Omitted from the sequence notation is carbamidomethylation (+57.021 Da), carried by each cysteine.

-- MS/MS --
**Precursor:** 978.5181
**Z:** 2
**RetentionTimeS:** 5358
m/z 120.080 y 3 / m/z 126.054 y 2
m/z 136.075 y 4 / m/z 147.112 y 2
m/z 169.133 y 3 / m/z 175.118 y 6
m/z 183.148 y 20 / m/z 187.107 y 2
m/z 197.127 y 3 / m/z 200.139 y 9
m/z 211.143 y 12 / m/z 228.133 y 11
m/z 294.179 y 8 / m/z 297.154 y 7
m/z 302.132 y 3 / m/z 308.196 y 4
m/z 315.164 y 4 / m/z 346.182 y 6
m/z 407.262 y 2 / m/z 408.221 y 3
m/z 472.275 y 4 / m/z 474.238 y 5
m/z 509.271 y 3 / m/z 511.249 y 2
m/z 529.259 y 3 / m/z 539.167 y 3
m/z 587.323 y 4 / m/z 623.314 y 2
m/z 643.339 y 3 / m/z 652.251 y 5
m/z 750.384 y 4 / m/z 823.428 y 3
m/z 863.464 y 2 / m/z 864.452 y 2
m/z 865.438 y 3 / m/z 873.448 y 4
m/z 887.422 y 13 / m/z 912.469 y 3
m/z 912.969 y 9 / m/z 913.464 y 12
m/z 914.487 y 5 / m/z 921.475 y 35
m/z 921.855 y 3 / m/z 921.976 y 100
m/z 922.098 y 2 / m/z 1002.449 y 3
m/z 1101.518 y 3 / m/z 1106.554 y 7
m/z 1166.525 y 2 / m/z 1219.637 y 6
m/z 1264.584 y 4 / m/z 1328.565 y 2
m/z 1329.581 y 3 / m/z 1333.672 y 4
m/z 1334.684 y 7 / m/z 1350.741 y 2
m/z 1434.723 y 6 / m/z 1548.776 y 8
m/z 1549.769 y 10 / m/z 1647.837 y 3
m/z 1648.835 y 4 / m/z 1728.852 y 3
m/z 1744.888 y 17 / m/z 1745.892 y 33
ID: IPPVNTNLENLYLQGNR picked at isotope +1 [0.90]
Mods: none | Theoretical neutral mass: 1954.0272 Da | Residues the ladder does not order: E9-N10, G15-N16
Annotation:
m/z 136.075: Imm-Y
m/z 175.118: y1
m/z 183.148: a2
m/z 211.143: b2
m/z 294.179: internal-PPV
m/z 297.154: internal-VNT-H2O
m/z 308.196: b3
m/z 315.164: internal-VNT
m/z 346.182: y3
m/z 407.262: b4
m/z 408.221: internal-PPVN
m/z 474.238: y4
m/z 509.271: internal-PPVNT
m/z 587.323: y5
m/z 623.314: internal-PPVNTN
m/z 750.384: y6
m/z 863.464: y7
m/z 912.469: y16-H2O++
m/z 912.969: y16-NH3++
m/z 913.464: y16-NH3++ M+1
m/z 921.475: y16++
m/z 921.976: y16++ M+1
m/z 1106.554: y9
m/z 1219.637: y10
m/z 1333.672: y11
m/z 1334.684: y11 M+1
m/z 1434.723: y12
m/z 1548.776: y13
m/z 1549.769: y13 M+1
m/z 1647.837: y14
m/z 1648.835: y14 M+1
m/z 1744.888: y15
m/z 1745.892: y15 M+1

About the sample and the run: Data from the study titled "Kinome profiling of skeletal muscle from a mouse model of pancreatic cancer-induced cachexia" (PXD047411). The biological material was derived from Mus musculus. Conditions of this sample: strain: C57BL/6J; material: quadriceps muscle; extract: multiplexed kinase inhibitor bead enrichment. Enzymatic digestion was performed using trypsin. Fragment spectra were generated by HCD and measured on Q Exactive HF.